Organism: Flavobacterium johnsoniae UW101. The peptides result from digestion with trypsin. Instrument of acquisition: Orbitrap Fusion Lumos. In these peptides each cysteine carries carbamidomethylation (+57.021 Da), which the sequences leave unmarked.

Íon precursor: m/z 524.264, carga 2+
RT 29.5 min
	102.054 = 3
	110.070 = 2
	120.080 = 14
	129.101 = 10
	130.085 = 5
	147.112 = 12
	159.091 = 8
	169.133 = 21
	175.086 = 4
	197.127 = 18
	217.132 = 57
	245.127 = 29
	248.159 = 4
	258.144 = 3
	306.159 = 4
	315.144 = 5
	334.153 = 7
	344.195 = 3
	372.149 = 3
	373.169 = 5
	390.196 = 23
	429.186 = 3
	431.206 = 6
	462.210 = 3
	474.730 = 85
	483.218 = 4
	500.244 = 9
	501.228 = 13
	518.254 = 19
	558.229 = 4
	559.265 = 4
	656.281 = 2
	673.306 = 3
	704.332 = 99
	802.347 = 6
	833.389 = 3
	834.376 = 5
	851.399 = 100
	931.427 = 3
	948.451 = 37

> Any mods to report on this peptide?
No, nothing to report.

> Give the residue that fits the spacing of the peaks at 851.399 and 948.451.
Peak-to-peak difference 97.052; matches proline (P), residue mass 97.053.

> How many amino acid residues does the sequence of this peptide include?
Its length is 8 residues.

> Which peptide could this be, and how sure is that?
* VPFWQNEK (99%)

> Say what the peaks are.
- y6, 851.40
- y5, 704.33
- y7²⁺, 474.73
- internal-PF-CO, 217.13
- y7, 948.45
- internal-PF, 245.13
- y3, 390.20
- a2, 169.13
- y4, 518.25
- b2, 197.13
- imm. F, 120.08
- y4-NH3, 501.23
- y1, 147.11
- y1-H2O, 129.10
- y4-H2O, 500.24
- imm. W, 159.09
- internal-FW, 334.15
- internal-PFW, 431.21
- internal-PFWQNE, 802.35
- y6-NH3, 834.38
- y3-NH3, 373.17
- y1-NH3, 130.09
- internal-WQ, 315.14
- internal-WQNE, 558.23
- internal-PFWQ, 559.27
- internal-FW-CO, 306.16
- y2-H2O, 258.14
- imm. E, 102.05
- internal-QNE, 372.15
- internal-WQN, 429.19
- y7-NH3, 931.43
- internal-PFWQN, 673.31
- y6-H2O, 833.39
- b3, 344.20
- internal-FWQ, 462.21

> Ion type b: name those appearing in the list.
b2 and b3.

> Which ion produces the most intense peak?
m/z: 851.399 | Ion: y6 | Description: the last 6 residues (FWQNEK), charge 1+